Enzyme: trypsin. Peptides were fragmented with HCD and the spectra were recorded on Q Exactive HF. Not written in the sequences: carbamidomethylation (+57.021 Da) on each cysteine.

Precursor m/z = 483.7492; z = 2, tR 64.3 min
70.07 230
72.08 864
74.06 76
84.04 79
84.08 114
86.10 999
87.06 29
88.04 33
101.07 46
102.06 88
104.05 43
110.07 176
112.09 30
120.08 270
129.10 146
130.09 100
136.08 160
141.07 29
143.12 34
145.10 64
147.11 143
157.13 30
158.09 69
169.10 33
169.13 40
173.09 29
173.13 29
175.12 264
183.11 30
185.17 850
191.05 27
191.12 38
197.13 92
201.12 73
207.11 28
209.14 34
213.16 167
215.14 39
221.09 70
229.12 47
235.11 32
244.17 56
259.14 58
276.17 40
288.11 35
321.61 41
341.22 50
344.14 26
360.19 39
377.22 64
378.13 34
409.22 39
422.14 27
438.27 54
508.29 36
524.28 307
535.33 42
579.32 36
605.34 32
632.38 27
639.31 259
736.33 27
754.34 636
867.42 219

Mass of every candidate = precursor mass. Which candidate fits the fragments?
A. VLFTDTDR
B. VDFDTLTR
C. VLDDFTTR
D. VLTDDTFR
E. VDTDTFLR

It is C, VLDDFTTR. The counts of b and y ions that match are 4 for A, 3 for B, 8 for C, 4 for D and 2 for E.

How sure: 0.99
Peak identities:
175.12,y1
276.17,y2
377.22,y3
524.28,y4
639.31,y5
754.34,y6
867.42,y7
213.16,b2
158.09,y1-NH3
259.14,y2-NH3
360.19,y3-NH3
736.33,y6-H2O
185.17,a2
201.12,int. LD-CO
229.12,int. LD
344.14,int. LDD
378.13,int. DDF
72.08,immonium V
74.06,immonium T
86.10,immonium L/I
88.04,immonium D
112.09,immonium R-NH3
120.08,immonium F